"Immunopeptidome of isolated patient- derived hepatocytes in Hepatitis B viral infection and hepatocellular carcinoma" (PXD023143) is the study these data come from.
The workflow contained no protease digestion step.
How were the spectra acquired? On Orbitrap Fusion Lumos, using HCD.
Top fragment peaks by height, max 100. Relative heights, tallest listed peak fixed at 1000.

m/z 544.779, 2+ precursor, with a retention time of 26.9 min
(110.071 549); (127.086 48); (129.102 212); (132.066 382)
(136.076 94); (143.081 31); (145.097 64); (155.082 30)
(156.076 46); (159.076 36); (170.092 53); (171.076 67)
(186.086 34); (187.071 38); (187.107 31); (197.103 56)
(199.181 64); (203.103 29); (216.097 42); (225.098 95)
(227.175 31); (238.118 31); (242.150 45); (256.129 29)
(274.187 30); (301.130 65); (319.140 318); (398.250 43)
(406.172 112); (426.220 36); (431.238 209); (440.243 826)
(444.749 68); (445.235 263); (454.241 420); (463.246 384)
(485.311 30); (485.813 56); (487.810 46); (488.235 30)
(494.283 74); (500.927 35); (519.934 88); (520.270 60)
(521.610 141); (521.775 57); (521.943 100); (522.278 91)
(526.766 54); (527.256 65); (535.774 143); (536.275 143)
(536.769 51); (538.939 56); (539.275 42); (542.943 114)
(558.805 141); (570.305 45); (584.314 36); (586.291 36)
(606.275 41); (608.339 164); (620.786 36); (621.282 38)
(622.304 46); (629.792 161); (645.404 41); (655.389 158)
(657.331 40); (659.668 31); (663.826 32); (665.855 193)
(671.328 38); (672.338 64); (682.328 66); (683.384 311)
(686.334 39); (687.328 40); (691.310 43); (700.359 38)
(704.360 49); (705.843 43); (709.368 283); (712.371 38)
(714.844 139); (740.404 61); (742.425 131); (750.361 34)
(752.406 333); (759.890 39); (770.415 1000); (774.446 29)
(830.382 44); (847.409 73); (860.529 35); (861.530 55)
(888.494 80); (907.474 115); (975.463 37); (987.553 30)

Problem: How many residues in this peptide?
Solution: 9 residues long.

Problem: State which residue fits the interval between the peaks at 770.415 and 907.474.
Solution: With a residue mass of 137.059, histidine (H) matches the gap of 137.059.

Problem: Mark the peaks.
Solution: 110.071 -> imm. H, 136.076 -> imm. Y, 242.150 -> b2, 301.130 -> y2-H2O, 319.140 -> y2, 398.250 -> b3, 406.172 -> y3, 445.235 -> b8-H2O++, 454.241 -> b8++, 488.235 -> y8++, 535.774 -> parent-H2O++, 536.275 -> parent-H2O++ iso1, 584.314 -> b5, 655.389 -> a6, 683.384 -> b6, 691.310 -> y6, 742.425 -> a7, 752.406 -> b7-H2O, 770.415 -> b7, 830.382 -> y7-NH3, 847.409 -> y7, 907.474 -> b8, 975.463 -> y8

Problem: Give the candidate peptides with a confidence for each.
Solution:
#1 LQREGVSHY [confident, 99%]